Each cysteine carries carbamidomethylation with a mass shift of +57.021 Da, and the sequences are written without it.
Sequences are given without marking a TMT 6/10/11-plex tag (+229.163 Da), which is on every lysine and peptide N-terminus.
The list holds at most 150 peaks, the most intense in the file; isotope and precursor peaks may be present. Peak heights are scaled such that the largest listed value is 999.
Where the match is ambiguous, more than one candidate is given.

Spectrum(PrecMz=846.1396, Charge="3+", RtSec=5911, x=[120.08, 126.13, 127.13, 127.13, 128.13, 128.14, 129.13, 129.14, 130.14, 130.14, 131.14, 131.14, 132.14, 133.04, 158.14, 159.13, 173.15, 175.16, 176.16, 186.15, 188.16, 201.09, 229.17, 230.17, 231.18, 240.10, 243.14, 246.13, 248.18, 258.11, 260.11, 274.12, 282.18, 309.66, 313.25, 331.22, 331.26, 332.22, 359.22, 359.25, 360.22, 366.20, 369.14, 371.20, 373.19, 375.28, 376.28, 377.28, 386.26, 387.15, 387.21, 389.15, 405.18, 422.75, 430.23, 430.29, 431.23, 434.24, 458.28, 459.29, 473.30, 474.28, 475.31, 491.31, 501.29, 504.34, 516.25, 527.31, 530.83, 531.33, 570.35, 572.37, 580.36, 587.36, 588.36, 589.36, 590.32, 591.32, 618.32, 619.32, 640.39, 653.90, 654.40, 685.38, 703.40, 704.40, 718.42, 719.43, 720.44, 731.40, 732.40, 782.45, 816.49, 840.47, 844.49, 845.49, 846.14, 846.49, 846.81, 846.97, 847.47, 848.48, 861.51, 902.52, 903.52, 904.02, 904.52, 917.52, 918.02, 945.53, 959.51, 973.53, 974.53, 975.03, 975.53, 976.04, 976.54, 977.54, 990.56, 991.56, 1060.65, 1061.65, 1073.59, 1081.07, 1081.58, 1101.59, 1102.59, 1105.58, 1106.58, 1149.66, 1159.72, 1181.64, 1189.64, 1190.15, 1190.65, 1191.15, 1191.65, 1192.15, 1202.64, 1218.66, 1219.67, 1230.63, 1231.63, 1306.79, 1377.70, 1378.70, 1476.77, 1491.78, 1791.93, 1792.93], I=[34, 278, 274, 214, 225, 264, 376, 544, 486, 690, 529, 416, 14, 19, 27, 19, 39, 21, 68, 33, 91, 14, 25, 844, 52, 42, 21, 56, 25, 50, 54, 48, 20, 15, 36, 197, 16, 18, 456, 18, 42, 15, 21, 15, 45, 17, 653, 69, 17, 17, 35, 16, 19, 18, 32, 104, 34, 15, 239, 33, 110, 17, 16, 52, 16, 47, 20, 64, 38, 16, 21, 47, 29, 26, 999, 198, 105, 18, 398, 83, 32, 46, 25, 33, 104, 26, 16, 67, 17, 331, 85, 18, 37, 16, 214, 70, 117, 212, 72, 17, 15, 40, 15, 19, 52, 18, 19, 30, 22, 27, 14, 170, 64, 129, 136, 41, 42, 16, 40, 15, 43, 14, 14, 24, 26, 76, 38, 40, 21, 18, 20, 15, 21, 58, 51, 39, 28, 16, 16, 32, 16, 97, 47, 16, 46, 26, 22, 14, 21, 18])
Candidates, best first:
1. EVCLLEQEFVKDPDK [99%]
Modifications: only the fixed ones; Chemical formula: C105[13C]12H189N22[15N]3O34S; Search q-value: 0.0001; Taxon: Desulfitobacterium hafniense; Order not shown by the fragments: none
Assignments:
imm. F: 120.08
reporter: 126.13
reporter: 127.13
reporter: 127.13
reporter: 128.13
reporter: 128.14
reporter: 129.13
reporter: 129.14
reporter: 130.14
reporter: 130.14
reporter: 131.14
reporter: 131.14
reporter isotope: 132.14
imm. C(cam): 133.04
intact tag: 230.17
intact tag isotope: 231.18
int EQ-18: 240.10
int LE: 243.14
int CL-28: 246.13
int EQ: 258.11
int VC: 260.11
int CL: 274.12
a1: 331.22
a1 isotope: 332.22
b1: 359.22
y1-17: 359.25
b1 isotope: 360.22
int EQE-18: 369.14
int LEQ: 371.20
int VCL: 373.19
y1: 376.28
y1 isotope: 377.28
int EQE: 387.15
int CLL: 387.21
int QEF: 405.18
a2: 430.29
b2: 458.28
b2 isotope: 459.29
y2-18: 473.30
y2-17: 474.28
y2: 491.31
int CLLE: 516.25
y5^2: 530.83
y5^2 isotope: 531.33
y3-18: 570.35
int VKD: 572.37
y6^2: 580.36
y3: 588.36
y3 isotope: 589.36
a3: 590.32
a3 isotope: 591.32
b3: 618.32
b3 isotope: 619.32
y7^2: 653.90
y7^2 isotope: 654.40
y4-18: 685.38
y8^2: 718.42
int FVKD: 719.43
int FVKD isotope: 720.44
b4: 731.40
b4 isotope: 732.40
y9^2: 782.45
a5: 816.49
p-17^3: 840.47
b5: 844.49
b5 isotope: 845.49
p^3: 846.14
y11^2: 903.52
y11^2 isotope: 904.02
y11^2 2nd isotope: 904.52
b11^2: 917.52
b11^2 isotope: 918.02
a6: 945.53
b6: 973.53
b6 isotope: 974.53
b12^2: 975.03
b12^2 isotope: 975.53
b12^2 2nd isotope: 976.04
b12^2 3rd isotope: 976.54
y5: 1060.65
y5 isotope: 1061.65
a7: 1073.59
b14^2: 1081.07
b14^2 isotope: 1081.58
b7: 1101.59
b7 isotope: 1102.59
y6: 1159.72
a8: 1202.64
b8: 1230.63
b8 isotope: 1231.63
y7: 1306.79
b9: 1377.70
b9 isotope: 1378.70
b10: 1476.77

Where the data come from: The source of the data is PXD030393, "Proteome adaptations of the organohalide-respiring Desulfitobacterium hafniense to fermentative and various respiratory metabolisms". The sample material stems from Desulfitobacterium hafniense DCB-2. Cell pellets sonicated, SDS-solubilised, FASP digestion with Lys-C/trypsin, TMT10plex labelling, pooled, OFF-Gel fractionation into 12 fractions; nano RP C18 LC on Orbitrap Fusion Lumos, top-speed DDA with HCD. Recorded for this sample: strain: DCB-2; material: cells; extract: OFF-Gel peptide fraction; fraction: 01. The digest was prepared with trypsin. Mass spectrometer: Orbitrap Fusion Lumos. Fragmentation method: HCD.